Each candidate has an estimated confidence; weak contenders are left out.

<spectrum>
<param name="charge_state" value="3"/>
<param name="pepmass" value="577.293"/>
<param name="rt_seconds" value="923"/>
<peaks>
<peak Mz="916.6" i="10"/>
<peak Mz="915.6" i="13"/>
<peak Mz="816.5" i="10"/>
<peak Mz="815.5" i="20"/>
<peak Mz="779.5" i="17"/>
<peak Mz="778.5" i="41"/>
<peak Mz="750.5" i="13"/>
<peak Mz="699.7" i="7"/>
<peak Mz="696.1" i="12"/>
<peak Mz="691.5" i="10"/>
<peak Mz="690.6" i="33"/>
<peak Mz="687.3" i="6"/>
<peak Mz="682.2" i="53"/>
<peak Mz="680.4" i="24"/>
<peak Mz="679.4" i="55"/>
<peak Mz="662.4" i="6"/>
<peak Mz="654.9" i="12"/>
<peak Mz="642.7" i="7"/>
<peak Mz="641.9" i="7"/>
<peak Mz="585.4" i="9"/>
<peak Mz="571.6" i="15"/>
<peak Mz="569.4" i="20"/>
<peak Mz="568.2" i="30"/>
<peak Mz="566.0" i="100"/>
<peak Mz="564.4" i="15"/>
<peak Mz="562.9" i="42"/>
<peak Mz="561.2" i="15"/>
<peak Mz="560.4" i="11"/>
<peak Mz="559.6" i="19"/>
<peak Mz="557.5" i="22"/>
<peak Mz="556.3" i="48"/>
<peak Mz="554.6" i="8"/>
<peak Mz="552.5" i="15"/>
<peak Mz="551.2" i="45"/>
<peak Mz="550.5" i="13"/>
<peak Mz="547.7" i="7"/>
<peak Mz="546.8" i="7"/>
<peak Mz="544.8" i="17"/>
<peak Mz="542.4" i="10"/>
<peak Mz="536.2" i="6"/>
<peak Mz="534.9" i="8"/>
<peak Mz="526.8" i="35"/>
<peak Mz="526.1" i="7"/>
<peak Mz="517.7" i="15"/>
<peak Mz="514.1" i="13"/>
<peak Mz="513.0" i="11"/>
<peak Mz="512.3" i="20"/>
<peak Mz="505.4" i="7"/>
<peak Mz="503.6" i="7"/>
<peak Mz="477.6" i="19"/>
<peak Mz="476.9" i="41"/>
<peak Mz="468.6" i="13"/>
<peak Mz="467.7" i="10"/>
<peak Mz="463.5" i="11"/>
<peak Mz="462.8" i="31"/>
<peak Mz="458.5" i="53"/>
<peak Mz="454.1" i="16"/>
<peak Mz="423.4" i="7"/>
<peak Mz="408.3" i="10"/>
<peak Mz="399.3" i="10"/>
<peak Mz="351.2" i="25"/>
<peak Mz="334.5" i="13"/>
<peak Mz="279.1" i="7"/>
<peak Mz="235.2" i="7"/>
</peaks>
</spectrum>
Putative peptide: RH[Carbamidomethyl]PHTEHVQQTFR
Conf.: tentative, 45%
Next best: [Carbamidomethyl]-RHPHTEHVQQTFR, speculative, 25%
Observed mass: 1728.857 Da
Identified fragments (first sequence): 351.2 is b2, 399.3 is b6-H2O++, 408.3 is b6++, 423.4 is y3, 458.5 is y7++, 476.9 is b7++, 551.2 is y4, 571.6 is precursor-H2O+++, 585.4 is b4, 641.9 is y10++, 662.4 is y5-NH3, 679.4 is y5, 680.4 is y5 isotope, 690.6 is y11++, 696.1 is b11-H2O++, 778.5 is y6 or b12++, 815.5 is b6, 816.5 is b6 isotope, 915.6 is y7

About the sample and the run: This sample is of Mus musculus origin. The proteins were cleaved with trypsin. The measurements used LTQ Orbitrap Elite as the mass spectrometer and CID for fragmentation. Fragment tolerance: 0.5 m/z.